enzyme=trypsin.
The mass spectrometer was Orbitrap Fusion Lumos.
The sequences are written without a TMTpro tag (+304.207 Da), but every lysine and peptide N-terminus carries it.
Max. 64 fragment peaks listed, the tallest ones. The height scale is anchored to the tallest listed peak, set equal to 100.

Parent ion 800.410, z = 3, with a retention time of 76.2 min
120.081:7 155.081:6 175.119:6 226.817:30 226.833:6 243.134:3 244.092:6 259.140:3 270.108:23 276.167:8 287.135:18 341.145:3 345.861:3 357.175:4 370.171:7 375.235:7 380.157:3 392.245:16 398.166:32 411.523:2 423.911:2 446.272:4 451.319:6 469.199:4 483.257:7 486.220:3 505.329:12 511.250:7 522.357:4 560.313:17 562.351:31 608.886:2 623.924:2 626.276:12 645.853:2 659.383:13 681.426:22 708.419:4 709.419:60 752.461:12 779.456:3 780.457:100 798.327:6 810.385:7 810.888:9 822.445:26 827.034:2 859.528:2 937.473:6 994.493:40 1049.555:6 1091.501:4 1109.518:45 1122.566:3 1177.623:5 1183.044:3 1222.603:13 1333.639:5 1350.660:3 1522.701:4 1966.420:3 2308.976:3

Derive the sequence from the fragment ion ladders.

The uncharged mass of the precursor at m/z 800.410 (3+) is 2398.208 Da.

Here is the y series, read from the C-terminus and starting from water plus a proton (19.018):
y1 175.119: +156.101 = R
y2 276.167: +101.048 = T
y3 375.235: +99.068 = V
y4 446.272: +71.037 = A
y5 560.313: +114.041 = N
y6 659.383: +99.070 = V
y7 822.445: +163.062 = Y
y8 937.473: +115.028 = D
y9 994.493: +57.020 = G
y10 1109.518: +115.025 = D
y11 1222.603: +113.085 = L/I
y12 1350.660: +128.057 = Q
y14 1522.701: +172.041 = a gap consistent with D + G
From the end of the y ladder to the whole peptide (MH+): 876.51 = a gap, left open

b ions: N-terminus first, starting mass one proton (1.007):
b1 392.245: +391.238 = S with the terminal +304.21
b2 505.329: +113.084 = L/I
b3 562.351: +57.022 = G
b4 709.419: +147.068 = F
b5 780.457: +71.038 = A
b? 1049.555: +269.098 = a gap, left open
b? 1177.623: +128.068 = Q

Given the precursor mass, the b ion at 780.457 and the y ion at 1522.701 break bonds that are 97.06 apart: P

So far the sequence reads SLGFAP(172.041 Da)QLDGDYVNAVTR, with masses in place of the unread parts. Each L may be isoleucine.

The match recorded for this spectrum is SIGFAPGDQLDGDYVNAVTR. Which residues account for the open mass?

The gap of 172.041 is GD, calculated 172.048.
Whole peptide: calculated 2398.209 Da, measured 2398.208.

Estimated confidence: firm, 99%
Matched peaks: 120.081 [immonium F] | 155.081 [int PG] | 175.119 [y1] | 244.092 [int DQ] | 259.140 [y2-NH3] | 270.108 [int PGD] | 276.167 [y2] | 341.145 [int APGD] | 357.175 [int DQL] | 375.235 [y3] | 392.245 [b1] | 398.166 [int PGDQ] | 446.272 [y4] | 505.329 [b2] | 511.250 [int PGDQL] | 560.313 [y5] | 562.351 [b3] | 626.276 [int PGDQLD] | 659.383 [y6] | 681.426 [a4] | 709.419 [b4] | 752.461 [a5] | 780.457 [b5] | 810.385 [y15++] | 810.888 [y15++ 13C] | 822.445 [y7] | 937.473 [y8] | 994.493 [y9] | 1049.555 [b8] | 1091.501 [y10-H2O] | 1109.518 [y10] | 1177.623 [b9] | 1222.603 [y11] | 1333.639 [y12-NH3] | 1350.660 [y12] | 1522.701 [y14]